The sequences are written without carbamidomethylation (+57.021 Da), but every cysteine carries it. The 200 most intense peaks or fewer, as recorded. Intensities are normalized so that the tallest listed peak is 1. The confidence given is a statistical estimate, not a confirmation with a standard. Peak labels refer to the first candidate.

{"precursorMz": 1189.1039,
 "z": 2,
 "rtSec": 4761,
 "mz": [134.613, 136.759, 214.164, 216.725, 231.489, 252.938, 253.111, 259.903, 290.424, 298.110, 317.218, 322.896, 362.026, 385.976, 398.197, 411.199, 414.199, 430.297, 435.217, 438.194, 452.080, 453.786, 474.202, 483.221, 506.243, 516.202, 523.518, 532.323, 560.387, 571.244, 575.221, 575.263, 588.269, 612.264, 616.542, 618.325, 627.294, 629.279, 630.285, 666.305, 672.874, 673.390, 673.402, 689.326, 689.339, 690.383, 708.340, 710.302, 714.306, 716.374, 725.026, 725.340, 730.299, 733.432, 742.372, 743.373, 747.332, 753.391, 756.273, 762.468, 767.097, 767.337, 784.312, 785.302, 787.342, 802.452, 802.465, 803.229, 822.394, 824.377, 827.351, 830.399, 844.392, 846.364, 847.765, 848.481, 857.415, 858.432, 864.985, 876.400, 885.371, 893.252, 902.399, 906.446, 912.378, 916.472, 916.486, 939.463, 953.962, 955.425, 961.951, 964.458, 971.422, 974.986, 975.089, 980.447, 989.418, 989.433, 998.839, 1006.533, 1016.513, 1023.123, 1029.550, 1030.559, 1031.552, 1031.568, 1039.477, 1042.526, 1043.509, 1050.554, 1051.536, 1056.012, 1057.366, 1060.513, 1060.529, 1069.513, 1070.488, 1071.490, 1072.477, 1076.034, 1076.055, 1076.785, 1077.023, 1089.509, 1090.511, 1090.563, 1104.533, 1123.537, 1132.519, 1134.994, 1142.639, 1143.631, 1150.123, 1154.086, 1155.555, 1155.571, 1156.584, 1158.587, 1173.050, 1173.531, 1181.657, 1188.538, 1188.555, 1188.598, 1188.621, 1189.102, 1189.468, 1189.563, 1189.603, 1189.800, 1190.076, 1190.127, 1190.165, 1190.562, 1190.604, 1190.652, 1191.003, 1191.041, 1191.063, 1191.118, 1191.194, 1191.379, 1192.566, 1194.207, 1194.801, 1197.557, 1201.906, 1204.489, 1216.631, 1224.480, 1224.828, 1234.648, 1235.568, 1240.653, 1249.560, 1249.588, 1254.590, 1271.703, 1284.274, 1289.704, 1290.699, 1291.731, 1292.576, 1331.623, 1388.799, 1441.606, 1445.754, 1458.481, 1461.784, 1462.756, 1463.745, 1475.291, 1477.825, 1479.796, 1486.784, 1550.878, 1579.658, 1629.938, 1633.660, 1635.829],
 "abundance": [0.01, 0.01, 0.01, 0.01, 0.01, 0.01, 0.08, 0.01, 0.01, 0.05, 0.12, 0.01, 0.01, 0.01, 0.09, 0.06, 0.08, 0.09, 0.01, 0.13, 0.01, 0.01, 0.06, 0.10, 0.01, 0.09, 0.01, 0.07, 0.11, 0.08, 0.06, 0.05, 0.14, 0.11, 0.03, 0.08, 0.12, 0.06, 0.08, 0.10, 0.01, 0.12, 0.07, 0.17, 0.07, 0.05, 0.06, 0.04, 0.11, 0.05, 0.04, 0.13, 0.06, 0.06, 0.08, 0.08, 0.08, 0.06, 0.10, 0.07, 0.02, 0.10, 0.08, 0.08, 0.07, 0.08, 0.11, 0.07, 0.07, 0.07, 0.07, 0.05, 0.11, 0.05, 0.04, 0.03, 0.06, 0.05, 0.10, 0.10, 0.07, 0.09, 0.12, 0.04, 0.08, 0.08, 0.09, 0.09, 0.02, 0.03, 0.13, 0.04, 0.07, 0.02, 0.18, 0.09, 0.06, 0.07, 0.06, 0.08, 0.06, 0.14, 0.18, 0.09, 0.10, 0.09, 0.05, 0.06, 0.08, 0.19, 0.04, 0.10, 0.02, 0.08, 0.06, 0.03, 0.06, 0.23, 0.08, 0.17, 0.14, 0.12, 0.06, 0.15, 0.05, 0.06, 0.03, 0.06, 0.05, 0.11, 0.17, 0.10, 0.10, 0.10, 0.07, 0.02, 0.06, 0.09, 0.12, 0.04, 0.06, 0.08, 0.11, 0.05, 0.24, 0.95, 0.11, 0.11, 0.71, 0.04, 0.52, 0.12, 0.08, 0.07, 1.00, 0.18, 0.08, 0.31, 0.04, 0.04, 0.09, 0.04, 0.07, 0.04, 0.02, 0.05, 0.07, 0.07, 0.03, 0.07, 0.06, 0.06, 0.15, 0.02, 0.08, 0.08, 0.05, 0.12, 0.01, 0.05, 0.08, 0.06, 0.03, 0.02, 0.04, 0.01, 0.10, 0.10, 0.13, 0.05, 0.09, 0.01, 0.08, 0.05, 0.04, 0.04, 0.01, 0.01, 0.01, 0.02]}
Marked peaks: [(317.218, "y3"), (411.199, "b4-H2O"), (430.297, "y4"), (474.202, "AEIC internal"), (483.221, "b5-NH3"), (612.264, "b6-NH3"), (673.390, "y6"), (725.340, "b7-NH3"), (742.372, "b7"), (743.373, "b7 isotope"), (885.371, "b8-NH3"), (902.399, "b8"), (916.472, "y8"), (971.422, "b9-H2O"), (989.433, "b9"), (1029.550, "y9"), (1030.559, "y9 isotope"), (1031.568, "y9 2nd isotope"), (1070.488, "b10-H2O"), (1142.639, "y10"), (1189.102, "prec++"), (1189.603, "prec++ isotope"), (1235.568, "b11"), (1271.703, "y11-H2O"), (1289.704, "y11"), (1331.623, "b12-NH3"), (1635.829, "y14")]
Best hit: NLSNAEICSVFLLDQNELVAK
Conf.: 90%
Formula: C103H169N27O35S
Monoisotopic mass: 2376.1995 Da
Bond coverage: 10 of 20
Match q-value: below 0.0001
From protein: cGMP-dependent 3',5'-cyclic phosphodiesterase (PDE2A, O00408)
Order taken from the database: N1-I7, D14-Q15, N16-E17, V19-K21

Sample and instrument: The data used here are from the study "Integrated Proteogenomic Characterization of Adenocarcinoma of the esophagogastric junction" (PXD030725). Material from Homo sapiens was analysed. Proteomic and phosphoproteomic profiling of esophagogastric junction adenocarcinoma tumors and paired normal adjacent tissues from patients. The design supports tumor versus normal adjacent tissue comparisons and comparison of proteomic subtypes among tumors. Sample details: material: esophagogastric junction tissue. Cleaved with trypsin. Acquired on autoflex.